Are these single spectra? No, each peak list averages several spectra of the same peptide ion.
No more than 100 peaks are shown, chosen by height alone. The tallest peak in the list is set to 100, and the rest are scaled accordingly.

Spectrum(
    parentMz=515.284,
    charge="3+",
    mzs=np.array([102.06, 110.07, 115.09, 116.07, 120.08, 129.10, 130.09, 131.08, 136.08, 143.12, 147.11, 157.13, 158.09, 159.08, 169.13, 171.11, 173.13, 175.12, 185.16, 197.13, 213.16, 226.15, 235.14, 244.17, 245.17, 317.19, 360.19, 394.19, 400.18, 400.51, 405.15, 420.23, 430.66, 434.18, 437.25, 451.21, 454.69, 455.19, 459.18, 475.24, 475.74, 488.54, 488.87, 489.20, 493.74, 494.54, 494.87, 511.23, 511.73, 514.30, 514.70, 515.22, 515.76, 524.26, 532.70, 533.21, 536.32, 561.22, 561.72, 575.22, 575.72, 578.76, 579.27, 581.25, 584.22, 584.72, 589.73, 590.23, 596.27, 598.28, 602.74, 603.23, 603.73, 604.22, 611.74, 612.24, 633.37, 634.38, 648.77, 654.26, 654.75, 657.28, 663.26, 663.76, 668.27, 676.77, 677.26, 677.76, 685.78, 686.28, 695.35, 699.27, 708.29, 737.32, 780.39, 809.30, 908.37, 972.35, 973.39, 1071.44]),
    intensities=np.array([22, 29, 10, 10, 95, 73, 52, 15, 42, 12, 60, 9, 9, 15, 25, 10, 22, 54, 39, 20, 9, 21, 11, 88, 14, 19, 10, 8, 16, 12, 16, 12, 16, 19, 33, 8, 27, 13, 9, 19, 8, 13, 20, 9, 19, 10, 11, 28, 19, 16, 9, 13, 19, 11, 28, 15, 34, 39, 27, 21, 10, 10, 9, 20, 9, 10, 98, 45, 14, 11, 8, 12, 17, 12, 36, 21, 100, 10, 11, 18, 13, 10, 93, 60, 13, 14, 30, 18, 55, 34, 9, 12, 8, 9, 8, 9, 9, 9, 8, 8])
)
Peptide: QQHGFLSLPVYVR
Probability correct: 0.99
Modified residues: none; Organism: Escherichia coli; Order not shown by the fragments: Q1-H3, L6-L8, Y11-V12
Identified fragments:
633.37,y(5)
120.08,Imm-F
175.12,y(1)
136.08,Imm-Y
536.32,y(4)
437.25,y(3)
110.07,Imm-H
581.25,b(5)-NH3
317.19,y(5)^2
434.18,b(4)-NH3
420.23,y(3)-NH3
598.28,b(5)
360.19,int PVY
634.38,y(5) M+1
158.09,y(1)-NH3
394.19,b(3)
451.21,b(4)

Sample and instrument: The sample originates from Escherichia coli. Fragmentation: HCD.